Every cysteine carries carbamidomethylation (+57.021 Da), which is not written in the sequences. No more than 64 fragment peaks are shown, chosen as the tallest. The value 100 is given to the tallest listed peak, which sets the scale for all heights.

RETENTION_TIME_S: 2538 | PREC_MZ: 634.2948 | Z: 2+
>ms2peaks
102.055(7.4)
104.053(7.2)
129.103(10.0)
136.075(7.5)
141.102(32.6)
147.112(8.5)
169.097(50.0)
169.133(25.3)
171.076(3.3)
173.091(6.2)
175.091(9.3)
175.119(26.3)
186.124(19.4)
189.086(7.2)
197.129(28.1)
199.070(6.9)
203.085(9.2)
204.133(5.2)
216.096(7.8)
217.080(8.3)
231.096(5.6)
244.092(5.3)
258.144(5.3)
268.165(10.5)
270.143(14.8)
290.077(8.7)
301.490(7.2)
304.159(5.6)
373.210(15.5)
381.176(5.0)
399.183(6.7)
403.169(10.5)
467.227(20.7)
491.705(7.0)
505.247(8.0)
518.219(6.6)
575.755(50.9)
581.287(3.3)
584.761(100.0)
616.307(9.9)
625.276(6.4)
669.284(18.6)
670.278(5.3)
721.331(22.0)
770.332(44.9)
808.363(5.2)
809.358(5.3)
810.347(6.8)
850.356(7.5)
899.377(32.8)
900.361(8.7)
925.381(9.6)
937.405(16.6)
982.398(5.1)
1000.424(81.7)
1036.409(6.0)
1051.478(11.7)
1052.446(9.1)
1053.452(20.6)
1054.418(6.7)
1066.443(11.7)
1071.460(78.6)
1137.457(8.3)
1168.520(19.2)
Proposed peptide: VPATETSDYER 0.99
Mods: none; Molecular formula: C53H82N14O22; Bond coverage: 9 of 10; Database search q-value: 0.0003; Residues whose order the peaks leave open: S7-D8
Fragment matches: imm. E at 102.06, imm. Y at 136.08, internal PA-CO at 141.10, internal PA at 169.10, a2 at 169.13, internal TS-H2O at 171.08, internal AT at 173.09, y1 at 175.12, internal TS at 189.09, b2 at 197.13, internal TE at 231.10, b3 at 268.17, internal PAT at 270.14, y2 at 304.16, y3 at 467.23, y8-H2O 2+ at 491.71, y10-H2O 2+ at 575.76, y10 2+ at 584.76, y5 at 669.28, y6 at 770.33, y7 at 899.38, y8 at 1000.42, y9-H2O at 1053.45, y9 at 1071.46, y10 at 1168.52

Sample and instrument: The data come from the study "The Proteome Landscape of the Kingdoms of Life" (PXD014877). Experimental condition: organism: Gallus gallus; fraction: high-pH fraction 7. The protein sample was treated with trypsin for digestion. The measurements used Q Exactive as the mass spectrometer and HCD for fragmentation.